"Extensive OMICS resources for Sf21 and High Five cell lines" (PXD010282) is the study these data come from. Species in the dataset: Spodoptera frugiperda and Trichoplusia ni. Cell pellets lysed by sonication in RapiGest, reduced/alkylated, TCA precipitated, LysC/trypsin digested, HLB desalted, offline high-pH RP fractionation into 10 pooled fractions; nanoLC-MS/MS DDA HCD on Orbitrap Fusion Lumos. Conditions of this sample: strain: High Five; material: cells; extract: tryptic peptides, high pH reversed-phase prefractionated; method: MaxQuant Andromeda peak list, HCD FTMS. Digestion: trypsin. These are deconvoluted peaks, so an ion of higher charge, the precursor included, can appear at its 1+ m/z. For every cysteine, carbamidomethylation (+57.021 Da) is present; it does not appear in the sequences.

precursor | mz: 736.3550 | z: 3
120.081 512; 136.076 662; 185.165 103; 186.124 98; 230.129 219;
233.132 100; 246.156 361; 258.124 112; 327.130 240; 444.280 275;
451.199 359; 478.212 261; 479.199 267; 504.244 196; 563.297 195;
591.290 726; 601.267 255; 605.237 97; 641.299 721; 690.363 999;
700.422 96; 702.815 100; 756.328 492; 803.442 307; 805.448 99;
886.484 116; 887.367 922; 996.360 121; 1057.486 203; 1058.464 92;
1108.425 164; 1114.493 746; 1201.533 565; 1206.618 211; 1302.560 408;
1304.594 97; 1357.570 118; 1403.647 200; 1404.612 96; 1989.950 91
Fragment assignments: y7 at 887.367 | y10 at 1114.493 | y5 at 641.299 | immonium Y at 136.076 | y11 at 1201.533 | immonium F at 120.081 | y6 at 756.328 | y12 at 1302.560 | y2 at 246.156 | a4 at 451.199 | b4 at 479.199 | y11^2 at 601.267 | y9 at 1057.486 | y13 at 1403.647 | y4 at 504.244
Peptide matches:
* [Gln->pyro-Glu]-QFGYLVLTTSGGIMDHEEAR | confident
Modified residues: cyclisation to pyroglutamate on the N-terminus | Monoisotopic mass: 2206.0365 Da | Share of listed intensity explained: 57% | Bonds covered: 11 of 19 | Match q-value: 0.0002 | Protein match: 40S ribosomal protein S15Aa (LOC118267106, A0A2H1VY86) | Location: 97-116 | Taxon: Spodoptera frugiperda